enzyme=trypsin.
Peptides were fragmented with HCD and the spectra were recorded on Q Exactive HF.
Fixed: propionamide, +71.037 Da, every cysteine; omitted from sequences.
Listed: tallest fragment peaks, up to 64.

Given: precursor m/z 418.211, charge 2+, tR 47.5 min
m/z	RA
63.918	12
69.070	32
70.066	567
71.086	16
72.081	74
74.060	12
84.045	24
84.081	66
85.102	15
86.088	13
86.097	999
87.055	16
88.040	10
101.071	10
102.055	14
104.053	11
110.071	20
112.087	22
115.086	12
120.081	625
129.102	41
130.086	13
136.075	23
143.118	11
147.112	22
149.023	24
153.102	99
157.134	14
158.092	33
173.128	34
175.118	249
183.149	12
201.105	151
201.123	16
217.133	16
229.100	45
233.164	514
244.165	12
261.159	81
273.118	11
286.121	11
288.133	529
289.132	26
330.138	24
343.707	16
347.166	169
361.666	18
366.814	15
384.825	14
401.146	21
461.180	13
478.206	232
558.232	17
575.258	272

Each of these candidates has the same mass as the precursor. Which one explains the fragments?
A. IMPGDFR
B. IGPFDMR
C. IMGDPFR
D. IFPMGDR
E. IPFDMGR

Candidate D. The counts of b and y ions that match are 2 for A, 2 for B, 2 for C, 7 for D and 3 for E.

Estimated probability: 0.99
Peaks accounted for: 70.066 = Imm-P, 86.097 = Imm-L/I, 88.040 = Imm-D, 104.053 = Imm-M, 112.087 = Imm-R-NH3, 120.081 = Imm-F, 158.092 = y1-NH3, 175.118 = y1, 201.105 = internal PM-CO, 229.100 = internal PM, 233.164 = a2, 261.159 = b2, 273.118 = y2-NH3, 286.121 = internal PMG, 288.133 = y5^2, 330.138 = y3-NH3, 347.166 = y3, 361.666 = y6^2, 401.146 = internal PMGD, 461.180 = y4-NH3, 478.206 = y4, 558.232 = y5-NH3, 575.258 = y5